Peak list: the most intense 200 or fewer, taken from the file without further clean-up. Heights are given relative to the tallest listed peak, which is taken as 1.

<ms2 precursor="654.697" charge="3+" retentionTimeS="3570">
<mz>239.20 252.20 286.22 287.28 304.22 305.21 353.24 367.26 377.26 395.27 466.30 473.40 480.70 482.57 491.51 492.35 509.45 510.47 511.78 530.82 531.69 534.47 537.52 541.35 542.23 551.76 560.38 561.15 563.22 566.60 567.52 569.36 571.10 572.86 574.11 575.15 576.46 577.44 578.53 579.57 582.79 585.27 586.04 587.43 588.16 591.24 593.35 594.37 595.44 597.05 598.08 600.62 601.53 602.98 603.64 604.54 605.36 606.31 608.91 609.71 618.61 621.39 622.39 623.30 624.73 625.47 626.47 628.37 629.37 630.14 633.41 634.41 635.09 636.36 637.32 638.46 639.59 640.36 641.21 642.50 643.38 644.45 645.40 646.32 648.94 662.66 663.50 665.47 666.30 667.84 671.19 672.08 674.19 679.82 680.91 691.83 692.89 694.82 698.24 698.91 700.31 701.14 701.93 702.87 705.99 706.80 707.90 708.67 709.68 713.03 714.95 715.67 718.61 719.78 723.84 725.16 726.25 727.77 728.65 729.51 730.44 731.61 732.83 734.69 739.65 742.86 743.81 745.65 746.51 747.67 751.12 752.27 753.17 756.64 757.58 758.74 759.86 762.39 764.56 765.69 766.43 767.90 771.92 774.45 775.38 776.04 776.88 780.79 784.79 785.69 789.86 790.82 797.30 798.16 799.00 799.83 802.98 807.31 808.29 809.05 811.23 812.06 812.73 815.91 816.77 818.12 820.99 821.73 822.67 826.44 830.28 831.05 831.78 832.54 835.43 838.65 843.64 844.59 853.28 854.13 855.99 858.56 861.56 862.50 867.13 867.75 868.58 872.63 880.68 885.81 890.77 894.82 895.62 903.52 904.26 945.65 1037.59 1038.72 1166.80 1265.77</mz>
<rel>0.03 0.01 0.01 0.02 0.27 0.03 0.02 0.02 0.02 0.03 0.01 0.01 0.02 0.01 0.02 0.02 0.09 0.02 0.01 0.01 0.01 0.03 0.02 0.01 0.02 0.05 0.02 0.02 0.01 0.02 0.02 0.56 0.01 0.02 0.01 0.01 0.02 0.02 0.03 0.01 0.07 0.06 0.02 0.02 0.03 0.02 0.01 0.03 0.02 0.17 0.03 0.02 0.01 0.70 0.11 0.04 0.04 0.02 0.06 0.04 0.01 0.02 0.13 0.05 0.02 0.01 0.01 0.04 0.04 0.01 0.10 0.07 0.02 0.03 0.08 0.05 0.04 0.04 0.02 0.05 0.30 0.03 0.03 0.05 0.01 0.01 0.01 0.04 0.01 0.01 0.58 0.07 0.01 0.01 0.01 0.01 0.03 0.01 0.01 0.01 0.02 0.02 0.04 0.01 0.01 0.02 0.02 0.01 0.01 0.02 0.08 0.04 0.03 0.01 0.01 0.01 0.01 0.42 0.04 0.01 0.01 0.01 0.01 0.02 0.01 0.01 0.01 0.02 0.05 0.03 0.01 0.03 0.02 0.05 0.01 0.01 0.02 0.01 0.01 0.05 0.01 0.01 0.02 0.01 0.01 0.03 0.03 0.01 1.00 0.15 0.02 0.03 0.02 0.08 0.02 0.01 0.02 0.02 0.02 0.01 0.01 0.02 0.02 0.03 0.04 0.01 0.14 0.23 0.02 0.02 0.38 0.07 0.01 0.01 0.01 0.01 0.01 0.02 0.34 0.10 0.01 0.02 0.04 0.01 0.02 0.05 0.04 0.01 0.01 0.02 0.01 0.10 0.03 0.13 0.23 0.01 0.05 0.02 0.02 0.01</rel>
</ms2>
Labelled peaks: 784.79 is y13++, 602.98 is y15+++, 671.19 is y11++, 569.36 is y14+++, 727.77 is y12++, 830.28 is b15++, 853.28 is y14++, 304.22 is y2+, 597.05 is b16+++ or y15-H2O+++, 820.99 is b15-H2O++, 903.52 is y15++, 622.39 is b6+ or y10++, 633.41 is y5+, 894.82 is b16++ or y15-H2O++, 509.45 is y8++ or b5+, 746.51 is y6+, 861.56 is y7+, 395.27 is b4+, 747.67 is y6+ 13C, 862.50 is y7+ 13C
Candidate sequences:
* GVTHNIPLLRDIVTEER	99%
Formula: C85H144N26O27; Bonds covered: 9 of 16; Precursor neutral mass: 1961.069 Da; Residues whose order the peaks leave open: G1-V2, P7-R10, V13-E15, E16-R17

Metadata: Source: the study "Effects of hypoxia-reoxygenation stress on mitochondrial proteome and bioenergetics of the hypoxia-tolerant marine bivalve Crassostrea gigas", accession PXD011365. Sample: Magallana gigas. The sample: material: gill mitochondria. Proteolysis was carried out with trypsin. Tandem mass spectra were obtained by CID. MS2 resolution: low (0.5 m/z tolerance).